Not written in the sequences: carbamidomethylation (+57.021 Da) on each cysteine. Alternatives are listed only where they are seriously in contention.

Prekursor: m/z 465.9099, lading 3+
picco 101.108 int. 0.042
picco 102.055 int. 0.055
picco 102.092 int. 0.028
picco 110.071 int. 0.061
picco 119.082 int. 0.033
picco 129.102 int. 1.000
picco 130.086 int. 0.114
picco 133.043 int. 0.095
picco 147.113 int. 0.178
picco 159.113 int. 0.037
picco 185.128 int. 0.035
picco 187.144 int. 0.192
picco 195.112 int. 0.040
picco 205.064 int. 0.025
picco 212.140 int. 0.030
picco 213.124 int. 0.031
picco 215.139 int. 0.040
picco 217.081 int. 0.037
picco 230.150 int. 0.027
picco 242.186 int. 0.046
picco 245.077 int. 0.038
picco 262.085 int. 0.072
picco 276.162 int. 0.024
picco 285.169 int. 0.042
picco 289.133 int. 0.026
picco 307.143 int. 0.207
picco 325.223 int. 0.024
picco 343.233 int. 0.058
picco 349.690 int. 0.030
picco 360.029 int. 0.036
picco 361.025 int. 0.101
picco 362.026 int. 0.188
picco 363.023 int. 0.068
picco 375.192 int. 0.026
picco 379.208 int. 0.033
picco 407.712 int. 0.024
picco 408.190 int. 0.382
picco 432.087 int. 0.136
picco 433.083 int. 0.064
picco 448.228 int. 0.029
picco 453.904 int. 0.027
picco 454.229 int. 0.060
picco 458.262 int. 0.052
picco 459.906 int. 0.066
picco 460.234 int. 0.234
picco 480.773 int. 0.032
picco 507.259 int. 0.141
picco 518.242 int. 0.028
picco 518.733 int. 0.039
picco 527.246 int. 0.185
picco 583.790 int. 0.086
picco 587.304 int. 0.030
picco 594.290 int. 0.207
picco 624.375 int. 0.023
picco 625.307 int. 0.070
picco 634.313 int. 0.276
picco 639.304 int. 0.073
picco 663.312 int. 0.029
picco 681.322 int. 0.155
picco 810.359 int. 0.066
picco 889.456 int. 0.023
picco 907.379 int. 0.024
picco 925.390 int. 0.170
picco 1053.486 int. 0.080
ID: KTLKDESSVTCK
Assignment confidence: almost certain, 99%
Chemical formula: C57H102N16O22S
Calculated monoisotopic mass: 1394.7075 Da
Mass error: +0.2 ppm
Matched intensity: 80%
Bond coverage: 11 of 11
Source protein: Huntingtin (HTT, P42858)
Residues: 813-824
Observed mass: 1394.708 Da
Order not fixed by the main ion series: none
Fragment matches: 101.108: a(1), 102.055: imm(E), 129.102: y(1)-H2O, 130.086: y(1)-NH3, 133.043: imm(C(cam)), 147.113: y(1), 187.144: internal-TL-CO, 212.140: b(2)-H2O, 213.124: b(2)-NH3, 215.139: internal-TL, 217.081: internal-ES, 230.150: b(2), 242.186: internal-LK, 245.077: internal-DE, 262.085: internal-TC, 285.169: b(5)-NH3(2+), 289.133: y(5)-NH3(2+), 307.143: y(2), 325.223: b(3)-H2O, 343.233: b(3), 349.690: b(6)-NH3(2+), 375.192: internal-SSVT, 408.190: y(3), 458.262: internal-TLKD, 459.906: parent-H2O(3+), 460.234: parent-NH3(3+), 507.259: y(4), 518.242: y(9)-H2O(2+), 518.733: y(9)-NH3(2+), 527.246: y(9)(2+), 583.790: y(10)(2+), 594.290: y(5), 625.307: b(11)(2+), 634.313: y(11)(2+), 663.312: y(6)-H2O, 681.322: y(6), 810.359: y(7), 889.456: b(8), 907.379: y(8)-H2O, 925.390: y(8), 1053.486: y(9)

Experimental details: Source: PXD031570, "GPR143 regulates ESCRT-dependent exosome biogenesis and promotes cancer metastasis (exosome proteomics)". Organism of origin: Homo sapiens. Purified exosomes lysed and sonicated, SDS-PAGE, colloidal Coomassie staining, gel slicing, in-gel trypsin digestion; nanoLC C18 (500 mm) 120 min acetonitrile/formic acid gradient; Q Exactive Plus, top-15 HCD data-dependent acquisition.